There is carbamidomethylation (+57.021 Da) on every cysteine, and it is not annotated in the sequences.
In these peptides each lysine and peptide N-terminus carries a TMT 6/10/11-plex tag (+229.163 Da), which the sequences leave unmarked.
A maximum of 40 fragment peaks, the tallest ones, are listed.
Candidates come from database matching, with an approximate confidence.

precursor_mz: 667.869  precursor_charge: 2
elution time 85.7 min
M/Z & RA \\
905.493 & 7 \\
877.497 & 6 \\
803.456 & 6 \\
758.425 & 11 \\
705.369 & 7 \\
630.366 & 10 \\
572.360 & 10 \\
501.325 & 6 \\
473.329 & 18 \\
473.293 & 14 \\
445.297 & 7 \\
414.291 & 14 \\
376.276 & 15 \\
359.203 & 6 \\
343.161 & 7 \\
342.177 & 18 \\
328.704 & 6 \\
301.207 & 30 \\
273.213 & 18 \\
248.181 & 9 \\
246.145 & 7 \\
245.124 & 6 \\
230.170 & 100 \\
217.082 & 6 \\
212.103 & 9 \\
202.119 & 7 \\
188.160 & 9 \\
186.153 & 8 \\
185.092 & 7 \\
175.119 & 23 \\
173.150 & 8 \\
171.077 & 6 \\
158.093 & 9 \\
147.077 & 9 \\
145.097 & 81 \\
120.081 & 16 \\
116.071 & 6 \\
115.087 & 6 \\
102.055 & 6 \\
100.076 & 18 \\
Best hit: ALSEAGFAPSR (confident, 99%)
PTMs: only the fixed ones
Formula: C56[13C]4H96N15[15N]O18
Share of listed intensity explained: 54%
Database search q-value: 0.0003
Measured neutral mass: 1333.723 Da
Order not shown by the fragments: A5-G6, P9-S10
Ions assigned:
m/z 102.055: immonium E
m/z 120.081: immonium F
m/z 158.093: y1-NH3
m/z 175.119: y1
m/z 230.170: whole tag
m/z 245.124: y2-NH3
m/z 273.213: a1
m/z 301.207: b1
m/z 342.177: y3-NH3
m/z 359.203: y3
m/z 414.291: b2
m/z 473.329: a3
m/z 501.325: b3
m/z 630.366: b4
m/z 705.369: y7
m/z 758.425: b6
m/z 877.497: a7
m/z 905.493: b7

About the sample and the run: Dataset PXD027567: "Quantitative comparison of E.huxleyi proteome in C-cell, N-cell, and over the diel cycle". Species: Emiliania huxleyi. The peptides come from proteins digested with trypsin. Run on Q Exactive HF, fragmented with HCD.